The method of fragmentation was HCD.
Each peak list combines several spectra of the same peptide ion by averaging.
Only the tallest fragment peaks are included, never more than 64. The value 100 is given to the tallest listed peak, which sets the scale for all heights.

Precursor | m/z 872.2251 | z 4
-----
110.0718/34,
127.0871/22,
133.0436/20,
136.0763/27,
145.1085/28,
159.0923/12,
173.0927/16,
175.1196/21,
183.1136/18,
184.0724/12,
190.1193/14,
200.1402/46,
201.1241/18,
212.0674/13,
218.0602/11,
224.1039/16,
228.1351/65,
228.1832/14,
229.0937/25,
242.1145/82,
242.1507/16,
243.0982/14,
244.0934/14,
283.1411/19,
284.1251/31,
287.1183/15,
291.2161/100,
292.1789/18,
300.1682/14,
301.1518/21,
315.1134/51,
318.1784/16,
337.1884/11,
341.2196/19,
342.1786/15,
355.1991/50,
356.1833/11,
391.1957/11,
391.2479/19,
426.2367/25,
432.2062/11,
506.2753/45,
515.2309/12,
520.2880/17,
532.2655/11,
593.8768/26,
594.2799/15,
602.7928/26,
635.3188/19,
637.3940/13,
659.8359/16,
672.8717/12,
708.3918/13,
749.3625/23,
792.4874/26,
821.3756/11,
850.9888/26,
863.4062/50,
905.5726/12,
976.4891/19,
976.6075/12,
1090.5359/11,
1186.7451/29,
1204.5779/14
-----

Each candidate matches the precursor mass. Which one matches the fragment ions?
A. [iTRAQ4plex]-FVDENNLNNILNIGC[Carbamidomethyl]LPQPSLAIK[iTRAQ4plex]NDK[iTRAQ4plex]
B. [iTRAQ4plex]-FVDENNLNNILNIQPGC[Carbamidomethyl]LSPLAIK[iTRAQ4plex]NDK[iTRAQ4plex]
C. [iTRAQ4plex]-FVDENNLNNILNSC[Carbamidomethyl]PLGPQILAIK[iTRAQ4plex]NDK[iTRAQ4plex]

[iTRAQ4plex]-FVDENNLNNILNIQPGC[Carbamidomethyl]LSPLAIK[iTRAQ4plex]NDK[iTRAQ4plex], candidate B. The matched b and y ions number 15 for A, 18 for B and 14 for C.

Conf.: 99%
Peak assignments: 291.2161: y1, 315.1134: PGC[Carbamidomethyl] internal, 863.4062: b6, 506.2753: b3, 1186.7451: y8, 145.1085: cleaved tag, 850.9888: y13^2+, 792.4874: y4, 593.8768: y8^2+, 749.3625: b5, 133.0436: imm. C(cam), 635.3188: b4, 341.2196: NIL internal, 976.4891: b7, 283.1411: QPG internal, 391.2479: b2, 292.1789: b1, 520.2880: y3, 342.1786: NNL internal, 1204.5779: b9, 637.3940: y9^2+, 515.2309: PGC[Carbamidomethyl]LS internal, 976.6075: y6, 905.5726: y5, 1090.5359: b8